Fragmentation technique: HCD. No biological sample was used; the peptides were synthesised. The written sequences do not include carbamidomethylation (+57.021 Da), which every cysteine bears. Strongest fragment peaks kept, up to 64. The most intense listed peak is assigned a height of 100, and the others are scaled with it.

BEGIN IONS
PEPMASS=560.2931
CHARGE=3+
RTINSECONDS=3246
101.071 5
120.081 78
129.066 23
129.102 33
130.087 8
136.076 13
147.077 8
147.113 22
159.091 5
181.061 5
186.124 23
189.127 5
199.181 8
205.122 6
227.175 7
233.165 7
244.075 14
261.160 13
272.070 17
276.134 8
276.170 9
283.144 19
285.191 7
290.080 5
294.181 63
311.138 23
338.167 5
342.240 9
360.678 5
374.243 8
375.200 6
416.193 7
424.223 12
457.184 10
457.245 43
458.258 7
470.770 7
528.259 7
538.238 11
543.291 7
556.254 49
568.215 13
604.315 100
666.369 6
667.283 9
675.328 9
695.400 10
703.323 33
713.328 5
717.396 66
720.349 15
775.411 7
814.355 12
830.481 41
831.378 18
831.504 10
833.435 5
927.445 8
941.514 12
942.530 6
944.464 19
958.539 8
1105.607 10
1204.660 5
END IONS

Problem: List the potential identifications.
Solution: ECGKVFQLIFYFK, 99%

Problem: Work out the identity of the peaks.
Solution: imm(Q) 101.071, imm(F) 120.081, y1-H2O 129.102, y1-NH3 130.087, imm(Y) 136.076, y1 147.113, GK internal 186.124, LI-CO internal 199.181, LI internal 227.175, IF-CO internal 233.165, IF internal 261.160, b2-H2O 272.070, FQ internal 276.134, y2-H2O 276.170, FY-CO internal 283.144, GKV internal 285.191, b2 290.080, y2 294.181, FY internal 311.138, LIF internal 374.243, VFQ internal 375.200, b7-H2O++ 416.193, IFY internal 424.223, b4-H2O 457.184, y3 457.245, b5-H2O 556.254, y4 604.315, y11++ 695.400, b6-H2O 703.323, y5 717.396, y12++ 775.411, y6 830.481, b7-H2O 831.378, y7-NH3 941.514, b8-H2O 944.464, y7 958.539, y8 1105.607

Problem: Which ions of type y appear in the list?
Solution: y1, y2, y3, y4, y5, y6, y7, y8, y11 and y12.

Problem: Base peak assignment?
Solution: The identity of the m/z 604.315 peak is y4: the last 4 residues (FYFK), charge 1+.